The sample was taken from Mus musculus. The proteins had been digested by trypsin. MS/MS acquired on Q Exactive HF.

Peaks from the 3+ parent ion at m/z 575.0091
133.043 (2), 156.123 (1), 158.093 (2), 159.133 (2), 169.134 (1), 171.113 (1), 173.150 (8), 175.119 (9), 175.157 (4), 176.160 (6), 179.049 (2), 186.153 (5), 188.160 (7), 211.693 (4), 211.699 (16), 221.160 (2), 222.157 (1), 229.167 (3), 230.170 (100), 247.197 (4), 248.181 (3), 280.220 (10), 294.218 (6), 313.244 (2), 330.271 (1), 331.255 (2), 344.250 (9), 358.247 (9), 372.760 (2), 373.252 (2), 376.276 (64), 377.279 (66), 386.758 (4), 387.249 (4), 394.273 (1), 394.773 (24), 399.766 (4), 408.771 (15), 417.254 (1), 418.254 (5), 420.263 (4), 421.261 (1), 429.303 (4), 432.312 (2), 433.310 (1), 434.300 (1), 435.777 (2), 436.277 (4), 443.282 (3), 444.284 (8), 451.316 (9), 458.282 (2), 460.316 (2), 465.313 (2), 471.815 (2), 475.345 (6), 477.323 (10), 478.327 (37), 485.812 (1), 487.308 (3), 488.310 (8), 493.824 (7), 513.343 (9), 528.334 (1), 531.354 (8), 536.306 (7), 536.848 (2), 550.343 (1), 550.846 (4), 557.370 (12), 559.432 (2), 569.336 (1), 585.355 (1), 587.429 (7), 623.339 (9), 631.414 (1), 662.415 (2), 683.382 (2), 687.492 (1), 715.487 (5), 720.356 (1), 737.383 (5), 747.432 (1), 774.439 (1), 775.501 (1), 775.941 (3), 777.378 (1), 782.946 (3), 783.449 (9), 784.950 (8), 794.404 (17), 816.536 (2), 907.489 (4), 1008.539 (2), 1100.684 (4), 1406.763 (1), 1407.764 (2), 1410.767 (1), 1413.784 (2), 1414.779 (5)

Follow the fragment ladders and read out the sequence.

Charge 3+ and m/z 575.0091 put the neutral mass of the precursor at 1722.005 Da.

The y series goes from the C-terminus, and its starting value is water plus a proton (19.018):
y1 376.276: +357.258 = K(+229.16)
y2 536.306: +160.030 = C(+57.02)
y3 623.339: +87.033 = S
y4 737.383: +114.044 = N
y5 794.404: +57.021 = G
y6 907.489: +113.085 = L/I
y7 1008.539: +101.050 = T
Last y ion to MH+: 714.47 = a gap, perhaps K(+229.16) + Q, after taking off the terminal +229.16

b ladder, starting at 1.007 for a proton, read from the N-terminus:
b1 587.429: +586.422 = K(+229.16) with the terminal +229.16
b2 715.487: +128.058 = Q
b3 816.536: +101.049 = T
b? 1100.684: +284.148 = a gap, perhaps Q + R
Mass difference, last b ion to MH+ minus H2O: 604.32 = a gap of unknown composition

It matches (tmt)-K(tmt)QTIGNSC(cam)K(tmt), which is 1722.007 Da by calculation. The mass differences alone cannot distinguish L from I.

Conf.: confident, 99%
Peak identities: 133.043 (imm C(cam)), 230.170 (tag ion), 294.218 (b1^2), 358.247 (b2^2), 376.276 (y1), 399.766 (b3-18^2), 408.771 (b3^2), 465.313 (b4^2), 493.824 (b5^2), 536.306 (y2), 550.846 (b6^2), 559.432 (a1), 569.336 (p-17^3), 585.355 (b7-18^2), 587.429 (b1), 623.339 (y3), 687.492 (a2), 715.487 (b2), 720.356 (y4-17), 737.383 (y4), 777.378 (y5-17), 794.404 (y5), 816.536 (b3), 907.489 (y6), 1008.539 (y7), 1100.684 (b6)